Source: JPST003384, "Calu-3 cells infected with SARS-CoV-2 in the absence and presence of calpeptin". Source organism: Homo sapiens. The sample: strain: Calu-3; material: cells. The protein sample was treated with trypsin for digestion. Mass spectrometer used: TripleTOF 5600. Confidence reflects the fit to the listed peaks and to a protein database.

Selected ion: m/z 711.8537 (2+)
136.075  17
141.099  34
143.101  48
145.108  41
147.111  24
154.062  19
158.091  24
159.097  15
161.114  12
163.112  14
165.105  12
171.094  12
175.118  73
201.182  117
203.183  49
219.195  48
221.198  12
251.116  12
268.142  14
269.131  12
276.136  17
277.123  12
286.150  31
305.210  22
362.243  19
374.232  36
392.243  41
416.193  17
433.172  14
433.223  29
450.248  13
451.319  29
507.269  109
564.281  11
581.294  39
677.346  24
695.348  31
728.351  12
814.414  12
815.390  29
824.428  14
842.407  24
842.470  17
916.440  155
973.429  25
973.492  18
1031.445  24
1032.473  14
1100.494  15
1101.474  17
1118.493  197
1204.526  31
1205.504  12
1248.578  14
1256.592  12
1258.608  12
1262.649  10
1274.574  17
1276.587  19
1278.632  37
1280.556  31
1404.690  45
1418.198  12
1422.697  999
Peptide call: (itraq8)-SDTSFMFQR [99%]
Modifications: an iTRAQ 8-plex tag on the N-terminus
Calculated mass: 1421.6916 Da
Share of listed intensity explained: 58%
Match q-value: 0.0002
Protein: Annexin A4 (ANXA4, P09525)
Location: 142-150
Neutral mass: 1421.693 Da
Fragment annotation:
m/z 158.091: y1-NH3
m/z 175.118: y1
m/z 286.150: y2-NH3
m/z 305.210: tag ion
m/z 392.243: b1
m/z 433.223: y3-NH3
m/z 450.248: y3
m/z 507.269: b2
m/z 581.294: y4
m/z 677.346: b4-H2O
m/z 695.348: b4
m/z 728.351: y5
m/z 815.390: y6
m/z 842.407: b5
m/z 916.440: y7
m/z 1031.445: y8
m/z 1248.578: b8
m/z 1422.697: p